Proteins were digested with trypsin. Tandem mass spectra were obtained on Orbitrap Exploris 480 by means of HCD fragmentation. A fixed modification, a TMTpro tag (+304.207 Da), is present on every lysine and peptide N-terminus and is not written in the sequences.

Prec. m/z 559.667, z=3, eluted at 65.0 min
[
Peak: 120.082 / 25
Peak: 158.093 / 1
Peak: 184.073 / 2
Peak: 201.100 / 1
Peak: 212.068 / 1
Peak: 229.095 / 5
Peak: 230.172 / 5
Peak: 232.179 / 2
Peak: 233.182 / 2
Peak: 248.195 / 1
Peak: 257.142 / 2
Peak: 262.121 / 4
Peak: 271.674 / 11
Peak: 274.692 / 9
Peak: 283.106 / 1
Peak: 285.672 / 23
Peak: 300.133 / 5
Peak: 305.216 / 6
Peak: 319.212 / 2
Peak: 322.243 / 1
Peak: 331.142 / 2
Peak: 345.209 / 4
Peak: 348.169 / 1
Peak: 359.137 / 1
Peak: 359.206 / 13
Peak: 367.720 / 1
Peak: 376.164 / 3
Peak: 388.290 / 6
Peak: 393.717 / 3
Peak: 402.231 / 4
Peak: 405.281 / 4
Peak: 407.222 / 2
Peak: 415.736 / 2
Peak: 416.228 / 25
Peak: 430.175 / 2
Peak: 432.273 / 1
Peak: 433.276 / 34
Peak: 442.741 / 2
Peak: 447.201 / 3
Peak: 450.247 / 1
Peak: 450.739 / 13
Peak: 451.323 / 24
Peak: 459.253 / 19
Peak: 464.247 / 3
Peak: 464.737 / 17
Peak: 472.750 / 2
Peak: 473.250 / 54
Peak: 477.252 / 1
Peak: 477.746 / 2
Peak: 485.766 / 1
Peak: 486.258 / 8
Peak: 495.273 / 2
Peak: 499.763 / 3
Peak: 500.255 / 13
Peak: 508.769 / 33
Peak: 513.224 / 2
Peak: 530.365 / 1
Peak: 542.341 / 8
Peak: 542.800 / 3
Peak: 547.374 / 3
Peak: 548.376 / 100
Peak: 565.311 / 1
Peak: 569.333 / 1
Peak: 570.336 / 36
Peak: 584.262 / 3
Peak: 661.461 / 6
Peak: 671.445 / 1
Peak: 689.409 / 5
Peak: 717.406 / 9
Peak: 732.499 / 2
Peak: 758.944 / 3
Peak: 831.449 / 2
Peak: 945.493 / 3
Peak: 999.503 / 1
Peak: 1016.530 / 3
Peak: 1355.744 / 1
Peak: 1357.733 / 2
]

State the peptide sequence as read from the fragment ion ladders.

The precursor sits at m/z 559.667 with charge 3+, so the neutral mass is 1675.979 Da.

Stepping through the y ions from the C-terminus, beginning from water plus a proton (19.018):
y1 451.323: +432.305 = K(+304.21)
y2 548.376: +97.053 = P
y3 661.461: +113.085 = L/I
y4 732.499: +71.038 = A
Final y -> MH+: 944.49 = a gap of unknown composition

Reading the b ions from the N-terminus, with a proton (1.007) as the start:
b1 433.276: +432.269 = Q with the terminal +304.21
b2 570.336: +137.060 = H
b3 717.406: +147.070 = F
b4 831.449: +114.043 = N
b5 945.493: +114.044 = N
b6 1016.530: +71.037 = A
Spacing between the final b ion and MH+ minus water: 642.45 = a gap of unknown composition

The peptide QHFNNALPK is the match, with a theoretical mass of 1675.966 Da. Telling L from I takes more than these masses.

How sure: 0.99
Annotation: 120.08: imm F, 201.10: internal NN-CO, 229.10: internal NN, 262.12: internal FN, 274.69: y2++, 285.67: b2++, 300.13: internal NNA, 305.22: whole tag, 359.21: b3++, 376.16: internal FNN, 405.28: a1, 407.22: b4-H2O++, 416.23: b4++, 433.28: b1, 447.20: internal FNNA, 451.32: y1, 464.25: b5-H2O++, 464.74: b5-NH3++, 473.25: b5++, 499.76: b6-H2O++, 500.26: b6-NH3++, 508.77: b6++, 513.22: internal HFNN, 530.37: y2-H2O, 542.34: a2, 548.38: y2, 565.31: b7++, 570.34: b2, 661.46: y3, 689.41: a3, 717.41: b3, 732.50: y4, 831.45: b4, 945.49: b5, 999.50: b6-NH3, 1016.53: b6